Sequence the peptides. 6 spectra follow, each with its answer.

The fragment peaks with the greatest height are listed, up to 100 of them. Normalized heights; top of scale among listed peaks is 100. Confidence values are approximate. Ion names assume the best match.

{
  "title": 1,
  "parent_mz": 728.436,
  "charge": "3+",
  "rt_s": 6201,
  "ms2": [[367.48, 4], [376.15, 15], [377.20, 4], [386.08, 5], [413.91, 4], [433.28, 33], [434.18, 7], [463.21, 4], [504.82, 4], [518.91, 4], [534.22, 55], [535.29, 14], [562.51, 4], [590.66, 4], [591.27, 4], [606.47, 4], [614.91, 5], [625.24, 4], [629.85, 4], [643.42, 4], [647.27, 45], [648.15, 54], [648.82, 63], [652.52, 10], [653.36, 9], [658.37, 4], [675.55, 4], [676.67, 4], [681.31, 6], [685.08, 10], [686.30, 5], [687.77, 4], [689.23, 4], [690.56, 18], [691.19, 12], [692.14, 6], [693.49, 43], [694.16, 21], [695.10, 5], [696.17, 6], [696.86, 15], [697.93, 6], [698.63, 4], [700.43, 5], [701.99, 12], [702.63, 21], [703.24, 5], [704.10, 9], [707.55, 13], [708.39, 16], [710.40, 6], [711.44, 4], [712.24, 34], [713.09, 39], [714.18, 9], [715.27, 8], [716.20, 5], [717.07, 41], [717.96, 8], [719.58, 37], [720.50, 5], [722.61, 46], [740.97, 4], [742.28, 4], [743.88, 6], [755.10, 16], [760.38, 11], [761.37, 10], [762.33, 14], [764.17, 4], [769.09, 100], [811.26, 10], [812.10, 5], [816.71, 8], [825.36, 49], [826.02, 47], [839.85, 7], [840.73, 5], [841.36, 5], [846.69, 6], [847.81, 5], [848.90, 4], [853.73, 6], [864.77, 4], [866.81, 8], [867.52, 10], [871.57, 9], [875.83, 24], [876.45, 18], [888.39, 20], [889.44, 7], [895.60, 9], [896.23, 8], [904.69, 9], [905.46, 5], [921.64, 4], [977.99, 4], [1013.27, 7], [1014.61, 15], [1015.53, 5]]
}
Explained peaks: {"376.15": "y1 +K(tmt)", "433.28": "y2 +G", "534.22": "y3 +T", "647.27": "y4 +L", "760.38": "y5 +L", "888.39": "y6 +Q", "386.08": "b1 +(tmt)-R", "648.82": "b10^2", "712.24": "b11^2 +Q", "769.09": "b12^2 +L", "825.36": "b13^2 +L", "875.83": "b14^2 +T", "904.69": "b15^2 +G", "722.61": "precursor-H2O^3", "377.20": "y1 iso1", "434.18": "y2 iso1", "535.29": "y3 iso1", "889.44": "y6 iso1"}
Proposed sequence: (tmt)-RPVFPPLSGDQLLTGK(tmt) (99%)
Backbone bonds with an ion: 7 of 15

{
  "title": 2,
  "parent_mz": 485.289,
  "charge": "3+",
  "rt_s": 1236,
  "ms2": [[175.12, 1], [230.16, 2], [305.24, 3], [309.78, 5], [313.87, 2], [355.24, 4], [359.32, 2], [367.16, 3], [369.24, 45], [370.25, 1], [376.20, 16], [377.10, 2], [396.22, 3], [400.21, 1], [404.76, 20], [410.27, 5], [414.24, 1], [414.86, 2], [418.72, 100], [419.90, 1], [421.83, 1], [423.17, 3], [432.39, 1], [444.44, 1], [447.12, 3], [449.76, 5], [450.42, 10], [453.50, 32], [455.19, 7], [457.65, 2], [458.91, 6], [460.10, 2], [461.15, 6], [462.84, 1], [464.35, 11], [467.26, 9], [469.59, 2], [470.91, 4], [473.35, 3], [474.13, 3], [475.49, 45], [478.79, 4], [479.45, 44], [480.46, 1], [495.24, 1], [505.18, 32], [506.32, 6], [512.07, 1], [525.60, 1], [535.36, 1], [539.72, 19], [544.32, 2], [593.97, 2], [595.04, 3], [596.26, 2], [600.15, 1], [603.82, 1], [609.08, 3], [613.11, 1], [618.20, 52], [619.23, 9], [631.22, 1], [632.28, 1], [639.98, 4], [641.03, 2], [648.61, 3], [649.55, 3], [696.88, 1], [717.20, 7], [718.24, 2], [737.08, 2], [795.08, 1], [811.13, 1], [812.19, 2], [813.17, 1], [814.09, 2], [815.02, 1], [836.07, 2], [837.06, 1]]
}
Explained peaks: {"376.20": "y1 +K(tmt)", "505.18": "y2 +E", "618.20": "y3 +L", "717.20": "y4 +V", "423.17": "y5^2 +Q", "544.32": "y7^2 +QN", "367.16": "b1 +(tmt)-H", "609.08": "b3 +QN", "369.24": "b4^2 +Q", "418.72": "b5^2 +V", "475.49": "b6^2 +L", "539.72": "b7^2 +E", "467.26": "a2", "479.45": "precursor-H2O^3", "377.10": "y1 iso1", "506.32": "y2 iso1", "619.23": "y3 iso1", "718.24": "y4 iso1"}
Proposed sequence: (tmt)-HQNQVLEK(tmt) (99%)
Backbone bonds with an ion: 6 of 7

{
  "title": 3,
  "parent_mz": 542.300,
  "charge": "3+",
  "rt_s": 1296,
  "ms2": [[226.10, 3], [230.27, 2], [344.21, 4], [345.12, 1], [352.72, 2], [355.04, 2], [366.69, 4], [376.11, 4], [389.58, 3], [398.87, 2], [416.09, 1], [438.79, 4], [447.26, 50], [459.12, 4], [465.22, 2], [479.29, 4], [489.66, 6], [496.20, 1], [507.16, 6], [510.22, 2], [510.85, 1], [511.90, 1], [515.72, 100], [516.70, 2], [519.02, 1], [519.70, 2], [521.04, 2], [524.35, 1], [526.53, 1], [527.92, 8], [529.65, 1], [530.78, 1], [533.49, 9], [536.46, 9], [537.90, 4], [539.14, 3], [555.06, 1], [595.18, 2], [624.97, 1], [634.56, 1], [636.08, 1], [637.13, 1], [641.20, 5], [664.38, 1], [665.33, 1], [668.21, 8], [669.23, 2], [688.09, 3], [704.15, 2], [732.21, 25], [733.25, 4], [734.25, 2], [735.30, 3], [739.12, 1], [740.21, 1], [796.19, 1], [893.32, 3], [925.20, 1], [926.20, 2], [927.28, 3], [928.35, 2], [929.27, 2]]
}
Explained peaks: {"376.11": "y1 +K(tmt)", "668.21": "y3 +EY", "893.32": "y5 +PQ", "447.26": "y5^2", "515.72": "y6^2 +H", "641.20": "y9^2 +PPG", "732.21": "b5", "366.69": "b5^2", "479.29": "b7^2 +PQ", "536.46": "precursor-H2O^3", "669.23": "y3 iso1", "733.25": "b5 iso1"}
Proposed sequence: (tmt)-NPPGHPQEYK(tmt) (99%)
Backbone bonds with an ion: 5 of 9

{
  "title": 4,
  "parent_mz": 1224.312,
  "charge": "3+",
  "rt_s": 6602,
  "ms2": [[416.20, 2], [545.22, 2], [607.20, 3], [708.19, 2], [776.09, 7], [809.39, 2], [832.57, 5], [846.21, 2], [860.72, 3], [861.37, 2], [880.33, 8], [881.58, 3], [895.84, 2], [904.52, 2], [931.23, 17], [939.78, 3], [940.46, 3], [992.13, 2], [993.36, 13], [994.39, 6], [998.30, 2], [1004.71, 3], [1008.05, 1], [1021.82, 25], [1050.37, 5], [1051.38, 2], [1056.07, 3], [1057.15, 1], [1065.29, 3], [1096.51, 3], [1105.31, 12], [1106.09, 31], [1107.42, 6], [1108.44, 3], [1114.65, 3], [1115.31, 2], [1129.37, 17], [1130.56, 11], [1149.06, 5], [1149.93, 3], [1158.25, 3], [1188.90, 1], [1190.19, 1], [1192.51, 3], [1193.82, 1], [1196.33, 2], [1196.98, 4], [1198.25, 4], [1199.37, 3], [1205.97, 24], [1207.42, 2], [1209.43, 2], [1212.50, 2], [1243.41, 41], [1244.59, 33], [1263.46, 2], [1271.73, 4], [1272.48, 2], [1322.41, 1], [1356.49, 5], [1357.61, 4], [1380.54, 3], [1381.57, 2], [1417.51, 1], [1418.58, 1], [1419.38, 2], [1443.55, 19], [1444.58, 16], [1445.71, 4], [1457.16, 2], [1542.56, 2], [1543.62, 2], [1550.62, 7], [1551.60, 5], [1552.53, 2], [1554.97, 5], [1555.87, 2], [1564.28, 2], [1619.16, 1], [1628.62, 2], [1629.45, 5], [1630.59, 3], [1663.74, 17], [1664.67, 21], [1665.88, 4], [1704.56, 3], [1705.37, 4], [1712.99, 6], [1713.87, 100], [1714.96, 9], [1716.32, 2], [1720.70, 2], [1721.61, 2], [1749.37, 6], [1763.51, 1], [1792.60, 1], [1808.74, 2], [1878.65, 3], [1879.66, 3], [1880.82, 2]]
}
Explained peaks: {"545.22": "y5", "1129.37": "y11", "1243.41": "y12 +N", "1356.49": "y13 +L", "1443.55": "y14 +S", "1542.56": "y15 +V", "607.20": "b3 +(tmt)-TYI", "708.19": "b4 +T", "809.39": "b5 +T", "880.33": "b6 +A", "993.36": "b7 +L", "1050.37": "b8 +G", "1107.42": "b9 +G", "1380.54": "b11 +IC(cam)", "1550.62": "b13 +GI", "1663.74": "b14 +I", "939.78": "b17^2 +GSA", "1021.82": "b18^2 +Y", "1114.65": "b20^2 +SV", "1271.73": "b23^2 +SLN", "1713.87": "b32^2", "1105.31": "b20-H2O^2", "1149.06": "b21-H2O^2", "1192.51": "a10", "931.23": "b17-H2O^2 or b17-NH3^2", "1205.97": "b22-H2O^2 or b22-NH3^2", "994.39": "b7 iso1", "1051.38": "b8 iso1", "1130.56": "y11 iso1", "1244.59": "y12 iso1", "1357.61": "y13 iso1", "1381.57": "b11 iso1", "1444.58": "y14 iso1", "1543.62": "y15 iso1", "1551.60": "b13 iso1", "1664.67": "b14 iso1"}
Proposed sequence: (tmt)-TYITTALGGIC(cam)GIIGSAYSVSLNPADSTLEAVAR (99%)
Backbone bonds with an ion: 19 of 33

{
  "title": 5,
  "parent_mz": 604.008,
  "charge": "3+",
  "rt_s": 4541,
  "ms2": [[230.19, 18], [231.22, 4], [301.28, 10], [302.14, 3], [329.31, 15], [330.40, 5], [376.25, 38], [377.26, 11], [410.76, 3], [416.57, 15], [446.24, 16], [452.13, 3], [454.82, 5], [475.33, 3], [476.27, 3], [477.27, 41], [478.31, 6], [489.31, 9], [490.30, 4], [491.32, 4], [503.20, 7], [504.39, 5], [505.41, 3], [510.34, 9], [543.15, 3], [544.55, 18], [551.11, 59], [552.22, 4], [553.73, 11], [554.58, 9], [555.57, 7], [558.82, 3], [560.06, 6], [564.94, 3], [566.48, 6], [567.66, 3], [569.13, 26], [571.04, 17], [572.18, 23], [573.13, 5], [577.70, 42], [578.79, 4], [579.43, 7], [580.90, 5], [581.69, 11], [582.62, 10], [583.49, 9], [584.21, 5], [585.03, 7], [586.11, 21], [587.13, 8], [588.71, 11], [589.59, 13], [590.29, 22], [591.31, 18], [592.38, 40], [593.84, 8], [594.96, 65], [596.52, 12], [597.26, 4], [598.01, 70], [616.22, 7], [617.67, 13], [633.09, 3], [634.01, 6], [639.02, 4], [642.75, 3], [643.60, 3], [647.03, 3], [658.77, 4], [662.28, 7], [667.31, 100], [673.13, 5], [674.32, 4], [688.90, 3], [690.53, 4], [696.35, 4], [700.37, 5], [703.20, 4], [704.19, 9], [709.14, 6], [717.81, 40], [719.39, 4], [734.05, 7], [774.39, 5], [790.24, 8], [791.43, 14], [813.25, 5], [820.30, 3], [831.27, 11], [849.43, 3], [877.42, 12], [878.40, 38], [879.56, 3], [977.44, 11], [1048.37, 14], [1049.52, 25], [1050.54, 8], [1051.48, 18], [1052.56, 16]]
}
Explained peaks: {"376.25": "y1 +K(tmt)", "477.27": "y2 +T", "590.29": "y3 +L", "704.19": "y4 +N", "791.43": "y5 +S", "820.30": "b5", "510.34": "b7^2 +AQ", "553.73": "b8^2 +S", "667.31": "b10^2 +NL", "717.81": "b11^2 +T", "446.24": "b2 or b6^2", "598.01": "precursor-H2O^3", "377.26": "y1 iso1", "478.31": "y2 iso1"}
Proposed sequence: (tmt)-ESVQFAQSNLTK(tmt) (99%)
Backbone bonds with an ion: 6 of 11

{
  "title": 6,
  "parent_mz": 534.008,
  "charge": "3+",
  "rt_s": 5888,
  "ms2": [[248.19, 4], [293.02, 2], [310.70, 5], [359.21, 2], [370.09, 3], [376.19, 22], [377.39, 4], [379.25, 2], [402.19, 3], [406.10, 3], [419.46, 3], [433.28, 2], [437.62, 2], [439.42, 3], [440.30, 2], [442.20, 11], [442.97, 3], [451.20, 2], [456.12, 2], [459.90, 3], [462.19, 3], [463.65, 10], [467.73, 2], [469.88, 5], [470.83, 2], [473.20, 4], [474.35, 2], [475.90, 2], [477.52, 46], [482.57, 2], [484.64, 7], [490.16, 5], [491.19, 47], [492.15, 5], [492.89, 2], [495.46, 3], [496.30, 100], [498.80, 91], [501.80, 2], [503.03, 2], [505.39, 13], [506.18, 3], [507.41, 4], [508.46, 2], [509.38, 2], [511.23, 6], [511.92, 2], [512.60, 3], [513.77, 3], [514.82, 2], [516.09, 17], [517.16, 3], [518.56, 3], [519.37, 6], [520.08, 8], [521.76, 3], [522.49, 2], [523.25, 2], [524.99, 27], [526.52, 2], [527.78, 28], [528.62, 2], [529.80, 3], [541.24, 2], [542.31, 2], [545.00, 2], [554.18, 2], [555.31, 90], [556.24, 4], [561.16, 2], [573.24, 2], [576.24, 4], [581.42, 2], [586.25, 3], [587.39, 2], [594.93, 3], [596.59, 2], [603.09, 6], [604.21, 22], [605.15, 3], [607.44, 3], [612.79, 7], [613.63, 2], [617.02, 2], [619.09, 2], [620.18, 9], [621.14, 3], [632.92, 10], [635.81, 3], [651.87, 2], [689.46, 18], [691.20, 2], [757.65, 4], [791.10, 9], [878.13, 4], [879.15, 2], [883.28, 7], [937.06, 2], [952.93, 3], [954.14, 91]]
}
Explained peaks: {"376.19": "y1 +K(tmt)", "491.19": "y2 +D", "604.21": "y3 +L", "442.20": "b6^2", "498.80": "b7^2 +L", "555.31": "b8^2 +L", "377.39": "y1 iso1", "492.15": "y2 iso1", "605.15": "y3 iso1"}
Proposed sequence: (tmt)-LLAVQELLDK(tmt) (90%)
Backbone bonds with an ion: 4 of 9

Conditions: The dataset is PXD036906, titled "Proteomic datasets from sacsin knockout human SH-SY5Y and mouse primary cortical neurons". Material from Mus musculus was analysed. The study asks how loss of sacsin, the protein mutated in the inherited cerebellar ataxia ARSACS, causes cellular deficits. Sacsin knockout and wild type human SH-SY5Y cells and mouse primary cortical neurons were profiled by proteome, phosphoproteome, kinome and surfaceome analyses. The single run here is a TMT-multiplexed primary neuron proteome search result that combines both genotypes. Protease for the digest: trypsin. The spectra were recorded with CID fragmentation. Fragment tolerance: 0.5 m/z.